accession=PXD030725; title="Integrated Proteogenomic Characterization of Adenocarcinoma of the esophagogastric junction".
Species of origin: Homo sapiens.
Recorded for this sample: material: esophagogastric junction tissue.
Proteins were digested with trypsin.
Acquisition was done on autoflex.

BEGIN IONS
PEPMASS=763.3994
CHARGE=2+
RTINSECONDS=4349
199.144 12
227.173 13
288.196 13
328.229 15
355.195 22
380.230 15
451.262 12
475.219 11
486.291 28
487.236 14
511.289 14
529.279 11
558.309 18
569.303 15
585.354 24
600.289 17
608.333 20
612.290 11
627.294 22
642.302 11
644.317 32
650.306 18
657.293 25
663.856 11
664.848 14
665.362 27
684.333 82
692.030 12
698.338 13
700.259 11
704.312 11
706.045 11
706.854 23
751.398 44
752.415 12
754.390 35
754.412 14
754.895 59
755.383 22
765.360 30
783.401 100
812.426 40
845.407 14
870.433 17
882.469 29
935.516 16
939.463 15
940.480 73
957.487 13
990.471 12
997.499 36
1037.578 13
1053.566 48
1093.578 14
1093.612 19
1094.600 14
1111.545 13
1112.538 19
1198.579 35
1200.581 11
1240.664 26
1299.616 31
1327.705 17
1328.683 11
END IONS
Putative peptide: LLTSNDVVDFFQK (secure, 99%)
Mods: none | Monoisotopic mass: 1524.7824 Da | Error: +1.2 ppm | Bond coverage: 9 of 12 | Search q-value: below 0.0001 | Protein match: Kynurenine 3-monooxygenase (KMO, O15229) | Organism: Homo sapiens | Measured neutral mass: 1524.784 Da
Annotation: {"199.144": "int(VV)", "227.173": "b2", "328.229": "b3", "511.289": "b5-18", "569.303": "y4", "627.294": "b6-17", "644.317": "b6", "650.306": "y11(2+)", "684.333": "y5", "698.338": "y12-17(2+)", "706.854": "y12(2+)", "754.390": "prec-18(2+)", "754.895": "prec-17(2+)", "783.401": "y6", "882.469": "y7", "939.463": "b9-18", "940.480": "b9-17", "957.487": "b9", "997.499": "y8", "1111.545": "y9", "1198.579": "y10", "1299.616": "y11"}